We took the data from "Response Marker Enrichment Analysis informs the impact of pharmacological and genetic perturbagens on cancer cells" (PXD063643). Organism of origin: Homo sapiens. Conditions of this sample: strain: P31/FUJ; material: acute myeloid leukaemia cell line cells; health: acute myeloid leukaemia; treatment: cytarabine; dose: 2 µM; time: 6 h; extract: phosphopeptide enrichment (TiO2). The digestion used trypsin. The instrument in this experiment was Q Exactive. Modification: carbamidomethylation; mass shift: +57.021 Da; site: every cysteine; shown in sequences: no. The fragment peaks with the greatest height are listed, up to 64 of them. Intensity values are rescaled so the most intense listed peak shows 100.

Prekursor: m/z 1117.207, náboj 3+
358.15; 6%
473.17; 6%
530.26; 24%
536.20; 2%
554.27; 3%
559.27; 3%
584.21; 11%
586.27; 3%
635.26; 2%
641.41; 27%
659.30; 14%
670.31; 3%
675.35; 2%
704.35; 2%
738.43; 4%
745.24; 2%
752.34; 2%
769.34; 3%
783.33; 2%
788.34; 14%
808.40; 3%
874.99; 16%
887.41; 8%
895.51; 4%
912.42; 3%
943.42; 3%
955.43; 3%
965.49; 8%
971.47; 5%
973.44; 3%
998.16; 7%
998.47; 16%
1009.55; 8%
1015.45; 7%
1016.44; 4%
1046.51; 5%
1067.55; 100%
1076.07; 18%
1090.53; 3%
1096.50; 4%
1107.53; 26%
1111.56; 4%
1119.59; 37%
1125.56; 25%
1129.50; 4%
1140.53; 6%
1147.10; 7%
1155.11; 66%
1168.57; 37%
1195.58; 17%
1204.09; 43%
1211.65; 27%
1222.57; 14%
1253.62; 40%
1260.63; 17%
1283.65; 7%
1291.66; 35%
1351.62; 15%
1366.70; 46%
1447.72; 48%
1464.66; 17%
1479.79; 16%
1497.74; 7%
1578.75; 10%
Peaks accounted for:
y9(2+) 554.27
y5 641.41
b6 670.31
y6 808.40
y8-H3PO4 895.51
b8 943.42
y9-H3PO4 1009.55
y20-H3PO4(2+) 1076.07
y9 1107.53
y21-H3PO4(2+) 1119.59
y22-H3PO4(2+) 1155.11
y21(2+) 1168.57
y22-NH3(2+) 1195.58
y22(2+) 1204.09
y23-H3PO4(2+) 1211.65
y10 1222.57
y11-H3PO4 1253.62
y23(2+) 1260.63
y24-H3PO4(2+) 1291.66
y11 1351.62
y12-H3PO4 1366.70
y27-H3PO4(2+) 1447.72
y12 1464.66
y13-H3PO4 1479.79
Proposed sequence: VEEPSQCLASGTAISELIIEDNNAS[Phospho]PQKLR, probability 0.90
Calculated mass: 3348.5909 Da
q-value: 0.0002
Protein match: Telomere-associated protein RIF1 (RIF1, Q5UIP0)
Location: 2120-2149
Species: Homo sapiens
Stretches of unproven order: V1-Q6, S10-I18, N22-A24, P26-R30